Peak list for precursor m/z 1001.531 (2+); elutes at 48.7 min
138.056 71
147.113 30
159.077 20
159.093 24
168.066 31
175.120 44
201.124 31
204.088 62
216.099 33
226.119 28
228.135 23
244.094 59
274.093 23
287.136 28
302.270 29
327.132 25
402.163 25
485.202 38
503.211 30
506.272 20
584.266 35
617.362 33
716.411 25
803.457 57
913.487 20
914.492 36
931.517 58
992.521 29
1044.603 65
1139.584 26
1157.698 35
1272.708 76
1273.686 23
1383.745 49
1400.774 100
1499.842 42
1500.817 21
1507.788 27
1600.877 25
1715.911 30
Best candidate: SAQDTVQDLIQSVDELLK
Reliability: 0.99
Explained intensity: 69%; Bonds covered: 13 of 17; Neutral mass: 2001.047 Da; Specificity: one end was not made by the enzyme; Order not fixed by the main ion series: S1-A2, D14-L17
Interpreted peaks: 147.113 -> y1; 159.077 -> b2; 201.124 -> internal TV; 216.099 -> internal QS; 228.135 -> internal VQ; 244.094 -> internal QD; 287.136 -> b3; 402.163 -> b4; 485.202 -> b5-H2O; 503.211 -> b5; 584.266 -> b6-H2O; 617.362 -> y5; 716.411 -> y6; 803.457 -> y7; 913.487 -> y8-H2O; 914.492 -> y8-NH3; 931.517 -> y8; 992.521 -> precursor-H2O++; 1044.603 -> y9; 1157.698 -> y10; 1272.708 -> y11; 1383.745 -> y12-NH3; 1400.774 -> y12; 1499.842 -> y13; 1600.877 -> y14; 1715.911 -> y15

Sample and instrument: The sample is from Equus caballus. Enzyme: trypsin. Note that the data were acquired on Q Exactive HF with HCD fragmentation.